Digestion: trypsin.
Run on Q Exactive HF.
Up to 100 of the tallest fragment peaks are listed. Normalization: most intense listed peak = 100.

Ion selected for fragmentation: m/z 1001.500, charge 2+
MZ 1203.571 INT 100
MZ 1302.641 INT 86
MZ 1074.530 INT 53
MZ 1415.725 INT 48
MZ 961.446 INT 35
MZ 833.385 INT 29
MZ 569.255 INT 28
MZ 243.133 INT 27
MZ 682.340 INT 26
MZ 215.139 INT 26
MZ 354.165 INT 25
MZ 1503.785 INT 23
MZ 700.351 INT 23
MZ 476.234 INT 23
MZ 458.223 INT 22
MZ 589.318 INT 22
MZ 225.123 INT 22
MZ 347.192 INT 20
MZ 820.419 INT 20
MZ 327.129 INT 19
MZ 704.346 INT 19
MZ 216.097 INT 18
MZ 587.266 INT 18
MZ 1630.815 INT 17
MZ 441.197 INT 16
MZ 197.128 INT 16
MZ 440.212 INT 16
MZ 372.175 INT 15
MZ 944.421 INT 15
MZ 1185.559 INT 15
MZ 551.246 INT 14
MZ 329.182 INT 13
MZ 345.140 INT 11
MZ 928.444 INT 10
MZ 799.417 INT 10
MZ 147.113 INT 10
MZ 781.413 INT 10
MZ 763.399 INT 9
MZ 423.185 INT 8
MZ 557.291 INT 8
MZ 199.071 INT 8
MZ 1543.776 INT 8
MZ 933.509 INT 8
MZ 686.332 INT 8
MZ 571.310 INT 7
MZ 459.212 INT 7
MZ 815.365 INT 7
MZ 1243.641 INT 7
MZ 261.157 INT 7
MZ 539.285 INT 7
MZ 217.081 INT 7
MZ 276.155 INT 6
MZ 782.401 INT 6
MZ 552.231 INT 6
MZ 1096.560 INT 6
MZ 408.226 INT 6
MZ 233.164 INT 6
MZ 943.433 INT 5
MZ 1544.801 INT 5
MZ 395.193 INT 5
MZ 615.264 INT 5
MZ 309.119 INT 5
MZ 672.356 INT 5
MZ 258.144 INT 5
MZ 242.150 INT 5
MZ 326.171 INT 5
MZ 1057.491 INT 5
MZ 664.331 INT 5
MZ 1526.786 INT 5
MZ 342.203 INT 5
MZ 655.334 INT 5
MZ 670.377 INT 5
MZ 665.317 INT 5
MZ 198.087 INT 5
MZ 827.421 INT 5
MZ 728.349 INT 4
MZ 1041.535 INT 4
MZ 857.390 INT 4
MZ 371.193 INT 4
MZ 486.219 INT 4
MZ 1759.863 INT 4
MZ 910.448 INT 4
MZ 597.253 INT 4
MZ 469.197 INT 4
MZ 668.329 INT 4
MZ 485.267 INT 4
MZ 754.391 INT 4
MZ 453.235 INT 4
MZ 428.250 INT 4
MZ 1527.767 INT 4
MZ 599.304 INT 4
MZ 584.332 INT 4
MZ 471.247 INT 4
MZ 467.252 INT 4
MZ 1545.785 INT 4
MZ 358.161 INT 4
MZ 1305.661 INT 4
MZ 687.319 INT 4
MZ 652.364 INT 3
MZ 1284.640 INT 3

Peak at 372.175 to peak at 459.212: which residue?
Observed 87.037, residue mass 87.032, matched to serine (S).

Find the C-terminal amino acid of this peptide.
Lysine, K.

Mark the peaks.
  147.113 y1 +K
  276.155 y2 +E
  347.192 y3 +A
  476.234 y4 +E
  589.318 y5 +L
  704.346 y6 +D
  833.385 y7 +E
  961.446 y8 +Q
  1074.530 y9 +L
  1203.571 y10 +E
  1302.641 y11 +V
  1415.725 y12 +L
  1543.776 y13 +Q
  1630.815 y14 +S
  1759.863 y15 +E
  243.133 b2 +EL
  372.175 b3 +E
  459.212 b4 +S
  587.266 b5 +Q
  700.351 b6 +L
  799.417 b7 +V
  1041.535 b9 +EL
  258.144 y2-H2O
  329.182 y3-H2O
  458.223 y4-H2O
  571.310 y5-H2O
  686.332 y6-H2O
  687.319 y6-NH3
  943.433 y8-H2O
  944.421 y8-NH3
  1185.559 y10-H2O
  1284.640 y11-H2O
  225.123 b2-H2O
  354.165 b3-H2O
  441.197 b4-H2O
  569.255 b5-H2O
  682.340 b6-H2O
  781.413 b7-H2O
  910.448 b8-H2O
  215.139 a2
  672.356 a6
  198.087 internal-SQ-H2O
  199.071 internal-ES-H2O
  216.097 internal-SQ
  217.081 internal-ES
  242.150 internal-QL
  327.129 internal-ESQ-H2O
  342.203 internal-LVE
  345.140 internal-ESQ
  358.161 internal-EDL
  371.193 internal-ELQ
  428.250 internal-SQLV
  486.219 internal-LQED

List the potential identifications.
ELESQLVELQEDLEAEK
Match confidence: 0.99

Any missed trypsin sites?
None present.

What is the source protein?
Myosin heavy chain, non-muscle (A0A7M7PWB7), residues 1126 to 1142 (not unique: other genes encoding it, 3).

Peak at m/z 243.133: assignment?
The annotation at m/z 243.133 is b2, which stands for the first 2 residues (EL), charge 1+.

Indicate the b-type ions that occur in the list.
b2, b3, b4, b5, b6, b7 and b9.